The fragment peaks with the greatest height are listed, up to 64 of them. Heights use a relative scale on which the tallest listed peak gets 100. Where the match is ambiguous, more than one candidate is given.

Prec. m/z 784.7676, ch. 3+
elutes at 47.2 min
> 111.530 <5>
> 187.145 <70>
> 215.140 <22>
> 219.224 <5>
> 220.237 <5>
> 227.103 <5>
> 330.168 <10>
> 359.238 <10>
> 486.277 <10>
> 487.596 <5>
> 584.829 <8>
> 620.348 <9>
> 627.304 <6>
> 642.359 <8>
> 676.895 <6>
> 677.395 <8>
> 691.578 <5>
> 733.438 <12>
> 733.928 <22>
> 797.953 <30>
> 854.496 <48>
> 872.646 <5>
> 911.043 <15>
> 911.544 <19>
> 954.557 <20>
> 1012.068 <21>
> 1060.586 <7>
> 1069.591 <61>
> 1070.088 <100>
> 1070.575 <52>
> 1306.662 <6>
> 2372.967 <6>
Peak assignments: 359.238 = y3+ +ALR, 642.359 = y6+ +PAD, 584.829 = y11++, 620.348 = y12++ +A, 676.895 = y13++ +L, 733.438 = y14++ +L, 797.953 = y15++ +E, 854.496 = y16++ +L, 911.043 = y17++ +L, 954.557 = y18++ +S, 1012.068 = y19++ +D, 1069.591 = y20++ +D, 215.140 = b2+ +TL, 330.168 = b3+ +D, 1060.586 = y20-H2O++, 627.304 = b6-H2O+, 187.145 = a2+, 227.103 = int(EP), 677.395 = y13++ isotope, 911.544 = y17++ isotope, 1070.088 = y20++ isotope
First choice: TLDDSLLELLAAGRIEPADALR, near certain
Calculated mass: 2351.2696 Da
Precursor error: +4.8 ppm
Bonds covered: 12 of 21
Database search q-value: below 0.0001
Source protein: Type IV pili twitching motility protein PilT (C3Y92_17080, A0A4P6HNN8)

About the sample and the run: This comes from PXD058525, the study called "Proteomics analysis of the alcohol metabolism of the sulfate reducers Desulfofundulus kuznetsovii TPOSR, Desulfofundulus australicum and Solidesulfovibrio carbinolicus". Sample details: material: cells; genotype: wild type; treatment: electron donor: ethanol; dose: 20 mM; medium: sulfate basal medium with cobalt and vitamin B12; time: mid-exponential phase. The protease here was trypsin. Precursors were fragmented using HCD; instrument: Orbitrap Exploris 480.